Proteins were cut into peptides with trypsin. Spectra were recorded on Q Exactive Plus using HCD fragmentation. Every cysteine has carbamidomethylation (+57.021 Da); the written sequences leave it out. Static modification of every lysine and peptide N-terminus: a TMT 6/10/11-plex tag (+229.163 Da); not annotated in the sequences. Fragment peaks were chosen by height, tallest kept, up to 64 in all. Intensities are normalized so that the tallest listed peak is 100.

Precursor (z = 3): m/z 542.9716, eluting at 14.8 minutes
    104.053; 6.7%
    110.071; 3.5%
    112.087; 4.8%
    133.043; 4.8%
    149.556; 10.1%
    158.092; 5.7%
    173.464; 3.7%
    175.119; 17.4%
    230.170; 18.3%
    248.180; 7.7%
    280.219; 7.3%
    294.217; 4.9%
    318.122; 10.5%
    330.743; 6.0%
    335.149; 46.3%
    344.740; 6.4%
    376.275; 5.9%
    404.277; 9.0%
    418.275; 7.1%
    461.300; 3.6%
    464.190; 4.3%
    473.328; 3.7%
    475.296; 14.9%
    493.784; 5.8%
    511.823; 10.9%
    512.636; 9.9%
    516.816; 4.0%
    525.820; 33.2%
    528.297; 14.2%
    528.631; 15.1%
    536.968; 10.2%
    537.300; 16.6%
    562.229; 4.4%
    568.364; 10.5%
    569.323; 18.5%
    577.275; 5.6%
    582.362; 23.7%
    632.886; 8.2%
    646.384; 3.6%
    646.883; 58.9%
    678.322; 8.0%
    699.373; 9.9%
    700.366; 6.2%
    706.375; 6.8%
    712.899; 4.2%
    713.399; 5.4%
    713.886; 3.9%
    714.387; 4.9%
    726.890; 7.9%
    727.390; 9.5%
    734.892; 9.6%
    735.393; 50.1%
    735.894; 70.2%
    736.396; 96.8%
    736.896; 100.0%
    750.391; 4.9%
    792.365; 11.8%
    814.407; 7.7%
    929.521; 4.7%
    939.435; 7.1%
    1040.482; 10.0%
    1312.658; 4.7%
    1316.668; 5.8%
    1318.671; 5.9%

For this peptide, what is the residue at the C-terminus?
Residue: arginine (R).

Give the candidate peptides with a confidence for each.
- KTFNTLECR, near certain, 99%

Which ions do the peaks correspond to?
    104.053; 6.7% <unknown>
    110.071; 3.5% <unknown>
    112.087; 4.8% <imm. R-NH3>
    133.043; 4.8% <imm. C(cam)>
    149.556; 10.1% <unknown>
    158.092; 5.7% <y1-NH3>
    173.464; 3.7% <unknown>
    175.119; 17.4% <y1>
    230.170; 18.3% <whole tag>
    248.180; 7.7% <unknown>
    280.219; 7.3% <unknown>
    294.217; 4.9% <b1 2+>
    318.122; 10.5% <y2-NH3>
    330.743; 6.0% <unknown>
    335.149; 46.3% <y2>
    344.740; 6.4% <b2 2+>
    376.275; 5.9% <unknown>
    404.277; 9.0% <unknown>
    418.275; 7.1% <b3 2+>
    461.300; 3.6% <unknown>
    464.190; 4.3% <y3>
    473.328; 3.7% <unknown>
    475.296; 14.9% <b4 2+>
    493.784; 5.8% <unknown>
    511.823; 10.9% <unknown>
    512.636; 9.9% <unknown>
    516.816; 4.0% <b5-H2O 2+>
    525.820; 33.2% <b5 2+>
    528.297; 14.2% <unknown>
    528.631; 15.1% <unknown>
    536.968; 10.2% <precursor-H2O 3+>
    537.300; 16.6% <precursor-NH3 3+>
    562.229; 4.4% <unknown>
    568.364; 10.5% <unknown>
    569.323; 18.5% <unknown>
    577.275; 5.6% <y4>
    582.362; 23.7% <b6 2+>
    632.886; 8.2% <unknown>
    646.384; 3.6% <unknown>
    646.883; 58.9% <b7 2+>
    678.322; 8.0% <y5>
    699.373; 9.9% <unknown>
    700.366; 6.2% <unknown>
    706.375; 6.8% <unknown>
    712.899; 4.2% <unknown>
    713.399; 5.4% <unknown>
    713.886; 3.9% <unknown>
    714.387; 4.9% <unknown>
    726.890; 7.9% <unknown>
    727.390; 9.5% <unknown>
    734.892; 9.6% <unknown>
    735.393; 50.1% <unknown>
    735.894; 70.2% <unknown>
    736.396; 96.8% <unknown>
    736.896; 100.0% <unknown>
    750.391; 4.9% <unknown>
    792.365; 11.8% <y6>
    814.407; 7.7% <unknown>
    929.521; 4.7% <unknown>
    939.435; 7.1% <y7>
    1040.482; 10.0% <y8>
    1312.658; 4.7% <unknown>
    1316.668; 5.8% <unknown>
    1318.671; 5.9% <unknown>

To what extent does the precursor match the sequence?
Referenced to the computed m/z of 542.9728, the error is -2.2 ppm.

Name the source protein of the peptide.
SH3b domain-containing protein (CTHT_0064900, G0SG36, Chaetomium thermophilum), residues 213 to 221.

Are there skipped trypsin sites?
Uncut after K1; total 1.